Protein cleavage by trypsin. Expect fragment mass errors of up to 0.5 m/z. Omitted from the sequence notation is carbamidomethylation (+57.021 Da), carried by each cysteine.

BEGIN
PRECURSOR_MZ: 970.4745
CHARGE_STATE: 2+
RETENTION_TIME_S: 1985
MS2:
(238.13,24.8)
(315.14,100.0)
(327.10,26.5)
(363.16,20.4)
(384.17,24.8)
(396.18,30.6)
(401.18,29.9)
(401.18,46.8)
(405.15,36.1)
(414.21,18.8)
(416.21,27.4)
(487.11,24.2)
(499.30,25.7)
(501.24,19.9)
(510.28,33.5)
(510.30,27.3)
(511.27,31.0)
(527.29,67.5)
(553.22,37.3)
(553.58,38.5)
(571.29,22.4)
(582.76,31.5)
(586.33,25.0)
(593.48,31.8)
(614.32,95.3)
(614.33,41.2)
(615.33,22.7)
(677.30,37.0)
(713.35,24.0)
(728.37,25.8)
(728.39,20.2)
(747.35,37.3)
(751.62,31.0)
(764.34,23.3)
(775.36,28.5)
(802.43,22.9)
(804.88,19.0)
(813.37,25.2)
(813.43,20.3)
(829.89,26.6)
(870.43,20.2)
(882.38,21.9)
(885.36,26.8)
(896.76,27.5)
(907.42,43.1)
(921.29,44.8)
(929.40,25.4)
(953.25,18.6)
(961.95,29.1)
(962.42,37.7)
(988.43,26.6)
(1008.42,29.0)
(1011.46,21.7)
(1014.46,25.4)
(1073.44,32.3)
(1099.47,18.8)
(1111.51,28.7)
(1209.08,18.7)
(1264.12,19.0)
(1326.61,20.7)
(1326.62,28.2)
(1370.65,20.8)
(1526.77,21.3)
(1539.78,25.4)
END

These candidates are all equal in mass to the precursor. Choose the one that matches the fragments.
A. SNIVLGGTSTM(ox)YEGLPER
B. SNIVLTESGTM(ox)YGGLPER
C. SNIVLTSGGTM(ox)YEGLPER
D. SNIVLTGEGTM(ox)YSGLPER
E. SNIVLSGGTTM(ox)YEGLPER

The answer is SNIVLSGGTTM(ox)YEGLPER, option E. The counts of b and y ions that match are 12 for A, 10 for B, 12 for C, 10 for D and 15 for E.

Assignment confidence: confident
Interpreted peaks:
ion	m/z
b(3)	315.14
y(3)-NH3	384.17
b(4)-H2O	396.18
y(3)	401.18
b(4)	414.21
a(5)	499.30
b(5)-NH3	510.28
b(5)	527.29
y(5)	571.29
a(6)	586.33
b(6)	614.32
b(8)	728.37
y(14)++	764.34
y(15)++	813.37
y(16)++	870.43
precursor-NH3++	962.42
y(9)	1111.51
y(12)	1326.62
y(14)	1526.77
b(15)	1539.78